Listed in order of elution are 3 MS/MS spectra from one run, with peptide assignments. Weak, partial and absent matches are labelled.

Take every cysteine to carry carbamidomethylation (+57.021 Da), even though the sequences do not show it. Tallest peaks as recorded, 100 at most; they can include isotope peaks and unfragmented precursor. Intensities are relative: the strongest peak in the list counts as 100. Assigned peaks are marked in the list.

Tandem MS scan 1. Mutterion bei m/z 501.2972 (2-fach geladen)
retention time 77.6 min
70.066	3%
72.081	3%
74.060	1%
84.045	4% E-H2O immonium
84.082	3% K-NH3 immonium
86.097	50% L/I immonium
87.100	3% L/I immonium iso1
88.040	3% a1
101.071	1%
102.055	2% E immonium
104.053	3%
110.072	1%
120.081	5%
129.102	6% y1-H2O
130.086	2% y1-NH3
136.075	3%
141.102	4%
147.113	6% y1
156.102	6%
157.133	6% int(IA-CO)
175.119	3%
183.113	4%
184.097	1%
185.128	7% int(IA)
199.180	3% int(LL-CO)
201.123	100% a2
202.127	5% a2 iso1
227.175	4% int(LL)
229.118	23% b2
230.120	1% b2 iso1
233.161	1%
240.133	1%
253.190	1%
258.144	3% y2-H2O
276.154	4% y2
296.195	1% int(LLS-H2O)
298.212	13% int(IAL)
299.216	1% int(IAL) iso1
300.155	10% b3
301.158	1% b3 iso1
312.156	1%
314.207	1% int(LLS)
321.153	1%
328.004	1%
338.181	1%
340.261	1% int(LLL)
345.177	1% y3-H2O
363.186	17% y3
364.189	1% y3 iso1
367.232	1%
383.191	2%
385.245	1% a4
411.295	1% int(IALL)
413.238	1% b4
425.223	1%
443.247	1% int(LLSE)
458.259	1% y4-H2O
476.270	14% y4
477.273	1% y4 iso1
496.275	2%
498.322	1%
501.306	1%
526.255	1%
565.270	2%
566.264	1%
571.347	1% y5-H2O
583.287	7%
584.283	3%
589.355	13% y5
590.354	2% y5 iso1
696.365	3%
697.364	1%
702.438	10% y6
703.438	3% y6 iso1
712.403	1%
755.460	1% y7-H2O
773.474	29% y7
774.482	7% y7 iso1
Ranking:
- DIALLLSEK (confident)

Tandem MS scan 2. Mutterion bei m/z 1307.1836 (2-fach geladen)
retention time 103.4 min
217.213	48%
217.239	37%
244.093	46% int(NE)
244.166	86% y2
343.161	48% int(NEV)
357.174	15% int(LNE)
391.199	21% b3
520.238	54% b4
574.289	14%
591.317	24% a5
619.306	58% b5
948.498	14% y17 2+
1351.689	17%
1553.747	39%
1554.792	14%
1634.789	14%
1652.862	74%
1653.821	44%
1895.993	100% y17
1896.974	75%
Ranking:
- YLNEVVPALTEKFNYTSVMAVPK (possible)

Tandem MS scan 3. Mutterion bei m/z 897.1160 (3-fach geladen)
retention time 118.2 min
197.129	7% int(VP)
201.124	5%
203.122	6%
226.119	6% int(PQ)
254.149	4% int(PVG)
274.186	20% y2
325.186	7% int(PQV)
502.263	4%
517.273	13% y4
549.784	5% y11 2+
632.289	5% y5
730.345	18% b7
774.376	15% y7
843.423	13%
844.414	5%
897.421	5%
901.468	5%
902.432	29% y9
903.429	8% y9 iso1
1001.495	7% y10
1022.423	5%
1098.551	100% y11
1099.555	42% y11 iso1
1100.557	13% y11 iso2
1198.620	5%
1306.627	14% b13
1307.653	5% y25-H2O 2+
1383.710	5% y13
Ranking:
- GYANPQVSGYLGVWVPVGAAADQDVR (probable)

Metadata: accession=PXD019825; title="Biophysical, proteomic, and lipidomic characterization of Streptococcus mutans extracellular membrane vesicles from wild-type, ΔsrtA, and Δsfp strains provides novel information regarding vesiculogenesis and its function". Origin (species): Streptococcus mutans serotype C. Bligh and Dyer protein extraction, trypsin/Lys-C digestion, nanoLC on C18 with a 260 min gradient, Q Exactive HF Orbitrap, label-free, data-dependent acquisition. Experimental condition: material: cytoplasmic membrane; medium: Terleckyj defined medium; genotype: sfp deletion. The peptides result from digestion with trypsin. Tandem mass spectra were obtained on Q Exactive HF.